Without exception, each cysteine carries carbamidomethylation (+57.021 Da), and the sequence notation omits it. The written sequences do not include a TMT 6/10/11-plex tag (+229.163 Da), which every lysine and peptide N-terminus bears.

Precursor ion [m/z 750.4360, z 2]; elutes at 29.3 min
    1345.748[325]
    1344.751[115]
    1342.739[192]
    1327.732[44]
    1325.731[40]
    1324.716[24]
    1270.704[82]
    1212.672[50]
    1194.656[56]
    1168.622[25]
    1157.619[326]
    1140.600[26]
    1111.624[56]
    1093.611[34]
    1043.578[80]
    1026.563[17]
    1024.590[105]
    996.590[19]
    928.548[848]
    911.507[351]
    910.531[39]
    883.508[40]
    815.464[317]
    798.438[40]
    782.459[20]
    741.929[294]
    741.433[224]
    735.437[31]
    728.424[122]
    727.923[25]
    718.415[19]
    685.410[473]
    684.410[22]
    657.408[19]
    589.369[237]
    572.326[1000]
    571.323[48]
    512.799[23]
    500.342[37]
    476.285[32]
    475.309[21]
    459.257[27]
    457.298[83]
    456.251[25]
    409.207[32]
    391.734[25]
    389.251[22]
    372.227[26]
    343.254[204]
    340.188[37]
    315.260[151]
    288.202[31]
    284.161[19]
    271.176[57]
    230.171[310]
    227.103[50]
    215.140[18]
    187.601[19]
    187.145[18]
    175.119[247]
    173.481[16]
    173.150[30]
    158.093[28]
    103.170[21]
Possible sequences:
* INDLPELSTLR: 0.99
PTMs: only the fixed ones | Chemical formula: C63[13C]4H115N16[15N]O21 | Theoretical neutral mass: 1498.8558 Da | Explained intensity: 81% | Backbone bonds with an ion: 10 of 10 | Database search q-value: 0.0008 | Protein: IST1-like protein (CHLRE_10g435400v5, A0A2K3DA55) | Neutral mass: 1498.857 Da
Peak annotations: [(158.093, "y1-NH3"), (175.119, "y1"), (187.145, "int. TL-CO"), (215.140, "int. TL"), (227.103, "int. PE"), (230.171, "whole tag"), (271.176, "y2-NH3"), (288.202, "y2"), (315.260, "a1"), (340.188, "int. LPE"), (343.254, "b1"), (372.227, "y3-NH3"), (389.251, "y3"), (457.298, "b2"), (459.257, "y4-NH3"), (476.285, "y4"), (572.326, "b3"), (589.369, "y5"), (685.410, "b4"), (718.415, "y6"), (741.433, "precursor-H2O²⁺"), (741.929, "precursor-NH3²⁺"), (782.459, "b5"), (798.438, "y7-NH3"), (815.464, "y7"), (883.508, "a6"), (910.531, "y8-H2O"), (911.507, "b6"), (928.548, "y8"), (996.590, "a7"), (1024.590, "b7"), (1043.578, "y9"), (1093.611, "b8-H2O"), (1111.624, "b8"), (1140.600, "y10-NH3"), (1157.619, "y10"), (1194.656, "b9-H2O"), (1212.672, "b9")]

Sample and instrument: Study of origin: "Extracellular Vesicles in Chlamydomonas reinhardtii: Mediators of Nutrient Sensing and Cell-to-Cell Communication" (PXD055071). The specimen is from Chlamydomonas reinhardtii. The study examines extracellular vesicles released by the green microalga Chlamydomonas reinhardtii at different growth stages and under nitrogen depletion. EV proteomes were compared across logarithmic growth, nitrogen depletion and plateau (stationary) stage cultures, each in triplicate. The sample: material: extracellular vesicles from culture medium. The peptides result from digestion with trypsin. Instrument: Orbitrap Fusion (fragmentation by HCD).